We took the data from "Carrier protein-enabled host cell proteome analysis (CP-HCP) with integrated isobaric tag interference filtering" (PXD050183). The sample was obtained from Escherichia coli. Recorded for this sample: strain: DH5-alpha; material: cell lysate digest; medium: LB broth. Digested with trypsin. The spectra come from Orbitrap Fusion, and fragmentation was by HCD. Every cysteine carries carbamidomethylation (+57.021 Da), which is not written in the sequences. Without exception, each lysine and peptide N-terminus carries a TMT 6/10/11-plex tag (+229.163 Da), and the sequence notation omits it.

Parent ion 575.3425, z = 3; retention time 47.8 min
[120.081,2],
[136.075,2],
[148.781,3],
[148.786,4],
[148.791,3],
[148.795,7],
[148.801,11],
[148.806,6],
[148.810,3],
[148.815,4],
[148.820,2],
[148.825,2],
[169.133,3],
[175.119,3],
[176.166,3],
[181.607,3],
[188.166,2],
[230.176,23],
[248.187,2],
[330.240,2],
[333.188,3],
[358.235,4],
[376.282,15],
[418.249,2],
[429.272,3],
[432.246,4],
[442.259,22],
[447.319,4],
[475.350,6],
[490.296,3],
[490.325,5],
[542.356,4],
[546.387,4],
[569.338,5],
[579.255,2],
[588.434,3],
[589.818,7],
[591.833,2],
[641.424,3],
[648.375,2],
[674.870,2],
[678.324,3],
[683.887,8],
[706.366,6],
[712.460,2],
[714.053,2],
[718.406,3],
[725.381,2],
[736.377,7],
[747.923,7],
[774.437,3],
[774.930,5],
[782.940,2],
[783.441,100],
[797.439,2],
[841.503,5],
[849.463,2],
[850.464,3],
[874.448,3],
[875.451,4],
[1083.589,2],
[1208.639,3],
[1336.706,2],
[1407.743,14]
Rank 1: no peptide assigned
Neutral mass: 1723.006 Da